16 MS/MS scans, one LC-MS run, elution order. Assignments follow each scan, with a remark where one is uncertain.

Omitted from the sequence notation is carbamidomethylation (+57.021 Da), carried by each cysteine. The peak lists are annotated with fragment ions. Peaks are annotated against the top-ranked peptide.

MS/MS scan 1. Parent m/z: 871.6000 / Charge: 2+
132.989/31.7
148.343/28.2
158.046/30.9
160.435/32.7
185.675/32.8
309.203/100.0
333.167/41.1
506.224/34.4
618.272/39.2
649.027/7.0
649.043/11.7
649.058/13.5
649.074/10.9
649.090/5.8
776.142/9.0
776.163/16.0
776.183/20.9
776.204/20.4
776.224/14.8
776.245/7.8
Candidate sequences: not identified
Neutral mass: 1741.185 Da

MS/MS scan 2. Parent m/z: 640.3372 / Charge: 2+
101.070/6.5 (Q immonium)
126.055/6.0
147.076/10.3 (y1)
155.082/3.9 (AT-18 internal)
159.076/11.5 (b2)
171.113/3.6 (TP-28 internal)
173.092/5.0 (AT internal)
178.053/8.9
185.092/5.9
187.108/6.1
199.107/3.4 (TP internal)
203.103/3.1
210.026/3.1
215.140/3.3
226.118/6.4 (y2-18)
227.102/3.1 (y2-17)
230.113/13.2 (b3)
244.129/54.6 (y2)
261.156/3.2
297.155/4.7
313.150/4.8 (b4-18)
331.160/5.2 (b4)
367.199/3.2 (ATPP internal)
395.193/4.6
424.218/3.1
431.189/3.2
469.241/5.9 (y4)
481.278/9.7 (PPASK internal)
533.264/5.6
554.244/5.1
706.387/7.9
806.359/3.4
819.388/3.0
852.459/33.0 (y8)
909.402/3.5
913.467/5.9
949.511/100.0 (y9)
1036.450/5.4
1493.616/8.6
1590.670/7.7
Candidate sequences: {"SAATPPASKPQPQ": 0.98}
Modifications: none
Molecular formula: C55H90N16O19
Mass error: +2.4 ppm
Bond coverage: 7 of 12
Source protein: Replication protein A 70 kDa DNA-binding subunit (Rpa1, Q8VEE4)
Protein's organism: Mus musculus
Neutral mass: 1278.660 Da

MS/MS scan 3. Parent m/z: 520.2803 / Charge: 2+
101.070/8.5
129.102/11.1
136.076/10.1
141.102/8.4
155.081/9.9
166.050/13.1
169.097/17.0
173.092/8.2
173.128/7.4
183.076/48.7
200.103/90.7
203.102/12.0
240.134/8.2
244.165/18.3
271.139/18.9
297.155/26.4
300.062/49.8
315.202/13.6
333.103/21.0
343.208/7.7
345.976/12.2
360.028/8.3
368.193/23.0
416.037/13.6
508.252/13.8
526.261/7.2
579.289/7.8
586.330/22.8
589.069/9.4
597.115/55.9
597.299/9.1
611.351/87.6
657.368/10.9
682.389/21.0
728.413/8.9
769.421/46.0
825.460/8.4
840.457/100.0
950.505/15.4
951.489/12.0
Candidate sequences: unidentified
Neutral mass: 1038.546 Da

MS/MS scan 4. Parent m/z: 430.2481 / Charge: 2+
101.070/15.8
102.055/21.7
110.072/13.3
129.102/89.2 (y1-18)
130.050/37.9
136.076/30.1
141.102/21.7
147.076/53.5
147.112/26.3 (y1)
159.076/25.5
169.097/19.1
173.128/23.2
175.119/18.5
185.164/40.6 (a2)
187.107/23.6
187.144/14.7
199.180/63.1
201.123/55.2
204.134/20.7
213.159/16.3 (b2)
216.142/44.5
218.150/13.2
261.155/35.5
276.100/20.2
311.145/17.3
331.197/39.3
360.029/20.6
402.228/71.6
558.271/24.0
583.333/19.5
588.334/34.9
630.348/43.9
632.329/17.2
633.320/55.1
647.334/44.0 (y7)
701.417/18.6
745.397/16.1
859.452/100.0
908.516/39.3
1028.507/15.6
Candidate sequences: {"LVSGAGDIK": 0.25}
Neutral mass: 858.482 Da

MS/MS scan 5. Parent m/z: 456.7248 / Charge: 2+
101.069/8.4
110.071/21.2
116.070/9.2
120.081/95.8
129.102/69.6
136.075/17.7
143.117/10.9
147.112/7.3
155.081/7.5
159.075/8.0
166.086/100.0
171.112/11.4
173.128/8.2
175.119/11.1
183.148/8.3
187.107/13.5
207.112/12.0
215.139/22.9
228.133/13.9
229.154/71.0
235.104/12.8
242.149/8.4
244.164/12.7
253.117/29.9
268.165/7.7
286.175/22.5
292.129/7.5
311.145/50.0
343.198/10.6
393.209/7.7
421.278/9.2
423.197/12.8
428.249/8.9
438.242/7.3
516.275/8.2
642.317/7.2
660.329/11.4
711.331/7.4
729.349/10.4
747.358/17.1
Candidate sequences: unknown
Neutral mass: 911.435 Da

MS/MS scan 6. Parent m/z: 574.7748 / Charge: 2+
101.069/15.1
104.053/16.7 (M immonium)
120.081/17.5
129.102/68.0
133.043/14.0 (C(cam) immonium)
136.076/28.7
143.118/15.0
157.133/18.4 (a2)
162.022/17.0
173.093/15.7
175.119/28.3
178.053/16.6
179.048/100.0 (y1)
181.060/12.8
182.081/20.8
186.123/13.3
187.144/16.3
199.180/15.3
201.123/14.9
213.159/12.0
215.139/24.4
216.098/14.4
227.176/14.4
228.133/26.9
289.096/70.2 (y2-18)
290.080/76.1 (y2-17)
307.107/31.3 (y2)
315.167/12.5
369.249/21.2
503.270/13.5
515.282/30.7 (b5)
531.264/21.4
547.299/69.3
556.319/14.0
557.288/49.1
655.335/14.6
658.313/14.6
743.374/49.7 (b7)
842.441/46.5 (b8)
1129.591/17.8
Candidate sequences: {"LAKSDPMVQC": 0.90}
Modifications: only the fixed ones
Molecular formula: C47H81N13O16S2
Mass error: -1.3 ppm
Bond coverage: 4 of 9
Source protein: Elongation factor 2 (Eef2, P58252)
Protein's organism: Mus musculus
Neutral mass: 1147.535 Da

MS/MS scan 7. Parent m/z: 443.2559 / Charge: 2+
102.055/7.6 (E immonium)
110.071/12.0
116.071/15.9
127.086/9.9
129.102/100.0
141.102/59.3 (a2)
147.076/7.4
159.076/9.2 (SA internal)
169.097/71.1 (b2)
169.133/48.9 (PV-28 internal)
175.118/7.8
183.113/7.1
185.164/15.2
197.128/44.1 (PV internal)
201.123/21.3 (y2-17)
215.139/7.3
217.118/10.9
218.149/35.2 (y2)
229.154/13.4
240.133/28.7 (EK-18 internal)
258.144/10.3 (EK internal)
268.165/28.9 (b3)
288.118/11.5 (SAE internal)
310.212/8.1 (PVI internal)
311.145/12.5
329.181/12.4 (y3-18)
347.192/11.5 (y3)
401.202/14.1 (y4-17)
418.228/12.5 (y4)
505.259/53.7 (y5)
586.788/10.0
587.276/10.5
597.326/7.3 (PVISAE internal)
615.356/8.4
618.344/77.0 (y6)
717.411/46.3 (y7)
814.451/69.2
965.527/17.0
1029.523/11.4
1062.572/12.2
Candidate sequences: {"APVISAEKA": 0.99}
Modifications: none
Molecular formula: C39H68N10O13
Mass error: +0.6 ppm
Bond coverage: 6 of 8
Neutral mass: 884.497 Da

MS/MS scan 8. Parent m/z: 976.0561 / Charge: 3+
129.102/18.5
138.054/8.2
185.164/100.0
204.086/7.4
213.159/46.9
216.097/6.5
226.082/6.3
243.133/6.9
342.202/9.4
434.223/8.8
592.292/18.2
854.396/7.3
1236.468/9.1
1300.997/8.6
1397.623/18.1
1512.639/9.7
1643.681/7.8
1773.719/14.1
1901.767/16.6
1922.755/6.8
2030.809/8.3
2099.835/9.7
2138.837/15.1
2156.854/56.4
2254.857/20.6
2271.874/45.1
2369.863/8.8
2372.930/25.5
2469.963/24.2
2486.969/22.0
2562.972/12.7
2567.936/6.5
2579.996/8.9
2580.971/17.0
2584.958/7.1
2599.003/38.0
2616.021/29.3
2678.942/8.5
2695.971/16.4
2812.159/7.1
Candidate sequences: no confident match
Neutral mass: 2925.146 Da

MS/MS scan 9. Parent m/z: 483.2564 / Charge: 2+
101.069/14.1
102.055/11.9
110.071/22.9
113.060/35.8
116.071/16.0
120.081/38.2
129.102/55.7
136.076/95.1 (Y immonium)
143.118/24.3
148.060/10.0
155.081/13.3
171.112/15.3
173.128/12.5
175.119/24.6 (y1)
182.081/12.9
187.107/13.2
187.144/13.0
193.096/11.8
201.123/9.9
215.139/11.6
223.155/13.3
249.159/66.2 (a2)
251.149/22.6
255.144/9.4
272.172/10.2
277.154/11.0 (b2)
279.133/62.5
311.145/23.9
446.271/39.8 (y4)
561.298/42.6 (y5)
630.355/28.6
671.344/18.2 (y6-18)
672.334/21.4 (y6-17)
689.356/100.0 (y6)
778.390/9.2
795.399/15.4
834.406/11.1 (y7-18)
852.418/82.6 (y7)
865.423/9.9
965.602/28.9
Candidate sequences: {"IYQDSALR": 0.90}
Modifications: none
Molecular formula: C42H68N12O14
Mass error: +0.5 ppm
Bond coverage: 5 of 7
Neutral mass: 964.498 Da

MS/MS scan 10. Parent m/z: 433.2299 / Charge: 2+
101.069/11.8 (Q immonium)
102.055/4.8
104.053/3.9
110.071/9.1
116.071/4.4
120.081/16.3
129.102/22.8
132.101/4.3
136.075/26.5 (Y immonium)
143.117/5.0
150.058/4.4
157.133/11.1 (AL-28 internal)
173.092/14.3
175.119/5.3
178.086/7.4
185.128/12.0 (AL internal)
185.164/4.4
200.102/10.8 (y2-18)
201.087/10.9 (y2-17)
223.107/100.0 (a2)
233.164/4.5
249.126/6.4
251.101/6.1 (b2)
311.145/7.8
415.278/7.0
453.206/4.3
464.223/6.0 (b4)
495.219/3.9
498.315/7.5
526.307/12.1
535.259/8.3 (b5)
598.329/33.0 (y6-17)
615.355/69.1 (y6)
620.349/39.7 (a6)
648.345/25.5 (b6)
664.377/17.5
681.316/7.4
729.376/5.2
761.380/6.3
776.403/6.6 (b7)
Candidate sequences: {"SYGRALQA": 0.85}
Modifications: none
Molecular formula: C37H60N12O12
Mass error: -0.1 ppm
Bond coverage: 5 of 7
Neutral mass: 864.445 Da

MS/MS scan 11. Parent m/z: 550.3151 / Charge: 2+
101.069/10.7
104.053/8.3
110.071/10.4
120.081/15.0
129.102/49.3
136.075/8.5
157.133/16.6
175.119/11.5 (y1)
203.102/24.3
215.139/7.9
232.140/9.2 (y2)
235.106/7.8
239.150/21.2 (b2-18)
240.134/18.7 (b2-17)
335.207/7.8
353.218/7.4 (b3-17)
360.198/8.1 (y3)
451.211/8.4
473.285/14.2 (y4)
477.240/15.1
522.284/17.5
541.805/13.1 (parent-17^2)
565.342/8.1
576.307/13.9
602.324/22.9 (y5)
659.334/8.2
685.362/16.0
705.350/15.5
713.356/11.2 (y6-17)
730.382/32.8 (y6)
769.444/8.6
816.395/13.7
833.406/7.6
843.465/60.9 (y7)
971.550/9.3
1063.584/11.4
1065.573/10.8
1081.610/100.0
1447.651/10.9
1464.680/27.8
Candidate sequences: {"QKLQELQGR": 0.99}
Modifications: none
Molecular formula: C46H82N16O15
Mass error: +1.0 ppm
Bond coverage: 7 of 8
Source protein: Apolipoprotein A-I (Apoa1, Q00623)
Protein's organism: Mus musculus
Neutral mass: 1098.616 Da
Apparently also in the isolation window: ALSRQEMQEVQSSR (3+), giving y4 477.240, y5 576.307, b6 685.362, y6 705.350, y7 833.406, y12 1464.680

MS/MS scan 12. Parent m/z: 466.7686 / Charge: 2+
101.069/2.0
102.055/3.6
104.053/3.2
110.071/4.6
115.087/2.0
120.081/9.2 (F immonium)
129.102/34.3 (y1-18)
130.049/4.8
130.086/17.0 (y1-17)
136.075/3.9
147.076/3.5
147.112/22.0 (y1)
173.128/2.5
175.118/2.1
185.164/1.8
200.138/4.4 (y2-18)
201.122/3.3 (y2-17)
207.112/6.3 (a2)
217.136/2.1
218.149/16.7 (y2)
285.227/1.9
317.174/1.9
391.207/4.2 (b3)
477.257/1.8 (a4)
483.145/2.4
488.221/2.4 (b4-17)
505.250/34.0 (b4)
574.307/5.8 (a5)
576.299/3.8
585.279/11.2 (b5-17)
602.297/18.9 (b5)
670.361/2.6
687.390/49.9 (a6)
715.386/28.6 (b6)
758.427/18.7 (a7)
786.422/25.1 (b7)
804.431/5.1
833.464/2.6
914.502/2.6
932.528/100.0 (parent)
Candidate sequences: {"SFRNPLAK": 0.95}
Modifications: none
Molecular formula: C42H69N13O11
Mass error: -1.4 ppm
Bond coverage: 5 of 7
Source protein: Alpha-enolase (Eno1, P17182)
Protein's organism: Mus musculus
Neutral mass: 931.523 Da

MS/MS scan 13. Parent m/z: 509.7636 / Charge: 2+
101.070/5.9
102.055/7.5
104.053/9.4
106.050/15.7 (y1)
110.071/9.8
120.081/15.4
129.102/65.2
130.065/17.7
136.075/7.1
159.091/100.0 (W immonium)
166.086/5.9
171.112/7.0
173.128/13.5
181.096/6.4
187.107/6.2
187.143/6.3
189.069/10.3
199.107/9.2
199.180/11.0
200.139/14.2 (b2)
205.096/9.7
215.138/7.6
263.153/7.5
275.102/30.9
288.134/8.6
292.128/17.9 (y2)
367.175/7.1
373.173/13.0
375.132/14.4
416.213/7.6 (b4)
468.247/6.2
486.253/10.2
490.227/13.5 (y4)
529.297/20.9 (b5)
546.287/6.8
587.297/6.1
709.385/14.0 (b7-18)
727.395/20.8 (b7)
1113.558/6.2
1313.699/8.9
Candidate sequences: {"AKTDLPTWS": 0.90}
Modifications: none
Molecular formula: C46H71N11O15
Mass error: -0.5 ppm
Bond coverage: 5 of 8
Source protein: Triokinase/FMN cyclase (Tkfc, Q8VC30)
Protein's organism: Mus musculus
Neutral mass: 1017.513 Da

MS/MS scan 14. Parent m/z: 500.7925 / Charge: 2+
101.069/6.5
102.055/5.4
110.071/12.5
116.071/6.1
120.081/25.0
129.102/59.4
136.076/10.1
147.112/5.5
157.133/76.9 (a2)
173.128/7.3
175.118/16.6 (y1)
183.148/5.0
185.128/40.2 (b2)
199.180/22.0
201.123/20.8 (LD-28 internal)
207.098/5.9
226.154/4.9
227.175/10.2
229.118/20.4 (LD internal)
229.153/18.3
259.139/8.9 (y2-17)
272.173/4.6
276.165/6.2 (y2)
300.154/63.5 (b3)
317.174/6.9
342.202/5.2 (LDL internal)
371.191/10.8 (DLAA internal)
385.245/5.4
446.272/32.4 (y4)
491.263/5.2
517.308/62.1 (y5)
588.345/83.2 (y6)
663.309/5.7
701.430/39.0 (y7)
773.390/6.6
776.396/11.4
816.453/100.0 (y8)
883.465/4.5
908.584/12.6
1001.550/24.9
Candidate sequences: {"ALDLAAGITR": 0.99}
Modifications: none
Molecular formula: C43H77N13O14
Mass error: -0.8 ppm
Bond coverage: 7 of 9
Source protein: Receptor expression-enhancing protein 6 (Reep6, Q9JM62)
Protein's organism: Mus musculus
Neutral mass: 999.570 Da

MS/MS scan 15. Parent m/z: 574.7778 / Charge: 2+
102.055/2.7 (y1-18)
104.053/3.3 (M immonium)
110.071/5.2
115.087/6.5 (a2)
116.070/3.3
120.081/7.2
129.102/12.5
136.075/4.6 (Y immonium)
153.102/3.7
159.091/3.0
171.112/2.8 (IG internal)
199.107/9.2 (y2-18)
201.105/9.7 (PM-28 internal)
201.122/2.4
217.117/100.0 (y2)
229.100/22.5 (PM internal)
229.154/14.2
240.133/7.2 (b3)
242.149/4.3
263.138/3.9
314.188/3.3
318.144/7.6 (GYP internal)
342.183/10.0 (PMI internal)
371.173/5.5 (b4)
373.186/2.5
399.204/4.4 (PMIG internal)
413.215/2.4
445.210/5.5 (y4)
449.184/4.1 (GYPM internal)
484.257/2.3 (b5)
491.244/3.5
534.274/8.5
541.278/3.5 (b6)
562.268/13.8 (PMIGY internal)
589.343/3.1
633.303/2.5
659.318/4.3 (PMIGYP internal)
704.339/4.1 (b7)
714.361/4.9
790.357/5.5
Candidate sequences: {"AAPMIGYPMPT": 0.98}
Modifications: none
Molecular formula: C52H81N11O14S2
Mass error: +0.4 ppm
Bond coverage: 6 of 10
Source protein: Probable ATP-dependent RNA helicase DDX5 (Ddx5, Q61656)
Protein's organism: Mus musculus
Neutral mass: 1147.541 Da

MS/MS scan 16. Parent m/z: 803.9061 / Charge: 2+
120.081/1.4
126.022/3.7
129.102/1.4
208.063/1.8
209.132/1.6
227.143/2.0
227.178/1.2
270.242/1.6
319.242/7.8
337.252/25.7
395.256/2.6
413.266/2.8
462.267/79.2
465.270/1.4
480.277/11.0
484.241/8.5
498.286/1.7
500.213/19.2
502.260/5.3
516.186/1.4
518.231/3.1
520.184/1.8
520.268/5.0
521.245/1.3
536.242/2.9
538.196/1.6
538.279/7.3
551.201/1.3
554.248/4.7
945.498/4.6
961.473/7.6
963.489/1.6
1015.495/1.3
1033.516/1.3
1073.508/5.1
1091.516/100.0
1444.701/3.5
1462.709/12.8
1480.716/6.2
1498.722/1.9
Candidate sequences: unidentified
Neutral mass: 1605.798 Da

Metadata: Sample organism: Mus musculus. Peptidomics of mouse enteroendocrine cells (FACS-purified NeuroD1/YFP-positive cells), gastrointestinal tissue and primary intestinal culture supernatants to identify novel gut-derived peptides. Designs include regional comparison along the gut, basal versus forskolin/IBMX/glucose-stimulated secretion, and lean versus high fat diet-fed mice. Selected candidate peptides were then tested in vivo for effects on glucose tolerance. No protease was added before measurement. The mass spectrometer was Q Exactive.